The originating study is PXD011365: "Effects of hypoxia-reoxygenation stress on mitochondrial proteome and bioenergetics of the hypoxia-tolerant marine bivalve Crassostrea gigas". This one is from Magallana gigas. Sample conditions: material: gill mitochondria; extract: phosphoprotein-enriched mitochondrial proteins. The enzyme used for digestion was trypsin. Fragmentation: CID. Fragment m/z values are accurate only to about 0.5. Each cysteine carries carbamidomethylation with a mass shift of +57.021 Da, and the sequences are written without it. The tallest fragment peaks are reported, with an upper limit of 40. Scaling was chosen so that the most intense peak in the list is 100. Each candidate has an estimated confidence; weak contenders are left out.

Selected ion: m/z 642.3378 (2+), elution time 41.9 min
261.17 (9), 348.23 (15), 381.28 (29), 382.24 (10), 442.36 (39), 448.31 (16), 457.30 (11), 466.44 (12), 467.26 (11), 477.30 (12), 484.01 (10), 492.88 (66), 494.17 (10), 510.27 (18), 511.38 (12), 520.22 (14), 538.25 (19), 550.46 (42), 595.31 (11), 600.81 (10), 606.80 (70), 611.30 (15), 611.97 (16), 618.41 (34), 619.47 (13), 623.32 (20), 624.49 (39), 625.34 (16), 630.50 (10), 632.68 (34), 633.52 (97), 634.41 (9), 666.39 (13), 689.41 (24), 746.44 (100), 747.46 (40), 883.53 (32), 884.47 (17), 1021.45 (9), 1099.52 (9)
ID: ALDTHGAGLSSVR (prob. 99%)
Elemental formula: C53H90N18O19; Calculated mass: 1282.6630 Da; Mass error: -1.5 ppm; Cleavages seen: 8 of 12
Annotated peaks: 442.36 y9++; 448.31 y4; 492.88 y10++; 510.27 a5; 520.22 b5-H2O; 538.25 b5; 550.46 y11++; 595.31 b6; 606.80 y12++; 618.41 y6; 619.47 y6 iso1; 633.52 precursor-H2O++; 666.39 b7; 689.41 y7; 746.44 y8; 747.46 y8 iso1; 883.53 y9; 884.47 y9 iso1; 1099.52 y11